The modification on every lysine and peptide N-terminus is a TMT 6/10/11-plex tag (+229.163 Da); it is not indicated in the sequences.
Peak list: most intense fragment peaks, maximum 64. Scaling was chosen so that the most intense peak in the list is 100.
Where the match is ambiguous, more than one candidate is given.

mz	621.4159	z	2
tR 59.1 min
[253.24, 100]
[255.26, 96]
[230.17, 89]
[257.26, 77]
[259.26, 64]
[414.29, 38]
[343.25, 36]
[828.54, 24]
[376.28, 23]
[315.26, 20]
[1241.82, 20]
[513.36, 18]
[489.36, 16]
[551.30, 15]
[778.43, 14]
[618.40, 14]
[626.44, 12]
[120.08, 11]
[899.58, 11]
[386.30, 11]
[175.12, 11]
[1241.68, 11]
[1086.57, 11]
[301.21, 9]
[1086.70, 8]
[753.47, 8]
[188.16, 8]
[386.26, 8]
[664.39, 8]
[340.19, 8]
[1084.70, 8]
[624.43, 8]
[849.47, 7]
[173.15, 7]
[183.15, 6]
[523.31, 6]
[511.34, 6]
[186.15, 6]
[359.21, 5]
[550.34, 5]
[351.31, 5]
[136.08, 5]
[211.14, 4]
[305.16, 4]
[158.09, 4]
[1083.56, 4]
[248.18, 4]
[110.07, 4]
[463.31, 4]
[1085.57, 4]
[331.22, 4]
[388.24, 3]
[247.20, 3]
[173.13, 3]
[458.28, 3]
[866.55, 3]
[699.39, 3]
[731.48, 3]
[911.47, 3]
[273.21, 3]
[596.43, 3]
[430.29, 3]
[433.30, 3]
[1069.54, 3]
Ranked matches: {"LAPIELK": 0.99}
Mods: only the fixed ones; Chemical formula: C53[13C]8H106N10[15N]2O14; Calculated monoisotopic mass: 1240.8161 Da; Error: +1.0 ppm; Share of listed intensity explained: 36%; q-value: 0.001; Protein's organism: Pisum sativum; Precursor neutral mass: 1240.817 Da; Stretches of unproven order: none
Peak labels: 230.17 whole tag | 315.26 a1 | 340.19 int PIE | 343.25 b1 | 376.28 y1 | 386.30 a2 | 414.29 b2 | 489.36 y2 | 511.34 b3 | 596.43 a4 | 618.40 y3 | 624.43 b4 | 731.48 y4 | 753.47 b5 | 828.54 y5 | 866.55 b6 | 899.58 y6 | 1241.82 prec

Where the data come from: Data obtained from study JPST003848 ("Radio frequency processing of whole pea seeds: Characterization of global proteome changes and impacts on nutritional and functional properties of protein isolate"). The sample was sourced from Lathyrus oleraceus subsp. oleraceus. The sample: material: seed protein isolate. Protease for the digest: trypsin. Recorded on Q Exactive.